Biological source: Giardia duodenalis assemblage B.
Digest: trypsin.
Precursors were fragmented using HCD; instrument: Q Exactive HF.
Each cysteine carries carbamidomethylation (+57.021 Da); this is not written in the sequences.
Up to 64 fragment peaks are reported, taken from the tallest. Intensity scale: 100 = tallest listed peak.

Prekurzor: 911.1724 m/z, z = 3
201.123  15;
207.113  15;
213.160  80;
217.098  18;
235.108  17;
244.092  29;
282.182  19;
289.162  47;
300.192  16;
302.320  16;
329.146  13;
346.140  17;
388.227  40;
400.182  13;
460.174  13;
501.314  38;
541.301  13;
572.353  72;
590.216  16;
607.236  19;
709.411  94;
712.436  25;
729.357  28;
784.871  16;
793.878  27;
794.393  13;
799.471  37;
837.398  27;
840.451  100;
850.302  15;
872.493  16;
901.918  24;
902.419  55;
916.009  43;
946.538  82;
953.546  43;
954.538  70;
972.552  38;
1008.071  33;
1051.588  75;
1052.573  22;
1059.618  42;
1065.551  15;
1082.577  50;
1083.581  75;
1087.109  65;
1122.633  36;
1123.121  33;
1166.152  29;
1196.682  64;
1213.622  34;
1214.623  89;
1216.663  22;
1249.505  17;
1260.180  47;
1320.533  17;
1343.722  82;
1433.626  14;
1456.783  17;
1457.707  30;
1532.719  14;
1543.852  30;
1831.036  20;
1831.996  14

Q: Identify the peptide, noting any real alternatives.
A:
1. VLSTSAASAISSLSIFHIFSPVELVR (prob. 0.99)

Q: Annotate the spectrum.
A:
840.451	y24+++
946.538	y8+
213.160	b2+
1051.588	y19++
1087.109	y20++
1196.682	y10+
1260.180	y24++
916.009	y16++
1059.618	y9+
972.552	y17++
799.471	y7+
1122.633	y21++
1008.071	y18++
1543.852	y13+
712.436	y6+
1216.663	y23++
282.182	b3-H2O+
217.098	internal FS-H2O
235.108	internal FS
300.192	b3+
872.493	y15++
207.113	internal FS-CO
201.123	internal LS
541.301	b6-H2O+